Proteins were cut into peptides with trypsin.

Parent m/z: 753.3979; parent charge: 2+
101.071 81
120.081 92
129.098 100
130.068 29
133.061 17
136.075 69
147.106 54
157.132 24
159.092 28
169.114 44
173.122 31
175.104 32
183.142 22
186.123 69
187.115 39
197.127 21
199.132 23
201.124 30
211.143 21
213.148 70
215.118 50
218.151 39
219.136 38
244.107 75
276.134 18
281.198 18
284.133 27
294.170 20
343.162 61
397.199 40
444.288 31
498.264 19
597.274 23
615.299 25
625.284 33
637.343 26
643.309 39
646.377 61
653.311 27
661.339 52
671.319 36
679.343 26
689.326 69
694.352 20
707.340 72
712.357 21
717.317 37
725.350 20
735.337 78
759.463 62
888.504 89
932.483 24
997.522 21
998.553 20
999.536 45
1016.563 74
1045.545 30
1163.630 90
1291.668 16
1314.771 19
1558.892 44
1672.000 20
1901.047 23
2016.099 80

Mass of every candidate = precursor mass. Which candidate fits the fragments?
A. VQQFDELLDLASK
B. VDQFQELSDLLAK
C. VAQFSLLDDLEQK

Select B (VDQFQELSDLLAK).

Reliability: 0.99
Fragment assignments:
- 120.081: imm F
- 1163.630: y10
- 888.504: y8
- 101.071: imm Q
- 1016.563: y9
- 759.463: y7
- 646.377: y6
- 343.162: b3
- 999.536: y9-NH3
- 218.151: y2
- 201.124: y2-NH3
- 637.343: y11-H2O^2
- 998.553: y9-H2O